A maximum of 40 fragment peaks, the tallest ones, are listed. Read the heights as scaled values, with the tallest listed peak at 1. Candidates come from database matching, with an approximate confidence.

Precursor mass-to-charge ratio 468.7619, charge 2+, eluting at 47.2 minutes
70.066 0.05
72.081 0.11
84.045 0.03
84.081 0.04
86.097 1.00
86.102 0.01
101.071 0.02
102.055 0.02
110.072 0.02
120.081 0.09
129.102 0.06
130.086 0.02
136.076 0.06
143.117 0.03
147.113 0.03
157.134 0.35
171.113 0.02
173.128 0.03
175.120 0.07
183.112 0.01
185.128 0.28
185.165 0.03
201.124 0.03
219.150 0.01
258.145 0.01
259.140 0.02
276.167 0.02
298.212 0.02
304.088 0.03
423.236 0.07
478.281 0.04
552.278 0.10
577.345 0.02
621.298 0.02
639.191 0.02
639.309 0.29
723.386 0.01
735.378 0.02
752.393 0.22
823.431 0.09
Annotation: immonium E-H2O 84.05; immonium L/I 86.10; immonium E 102.06; immonium F 120.08; a2 157.13; LS-CO internal 173.13; y1 175.12; LS-H2O internal 183.11; b2 185.13; LS internal 201.12; y2-NH3 259.14; y2 276.17; b3 298.21; y3 423.24; y4 552.28; y5-H2O 621.30; y5 639.31; y6 752.39; y7 823.43
Best match: LALSEFTR (0.99)
Formula: C42H69N11O13; Calculated monoisotopic mass: 935.5076 Da; Bonds covered: 7 of 7; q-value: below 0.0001; Measured neutral mass: 935.509 Da

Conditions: The origin of the sample is Maribacter sp. MAR_2009_72. Digest: trypsin. Instrument used: Q Exactive HF. Fragmentation used: HCD.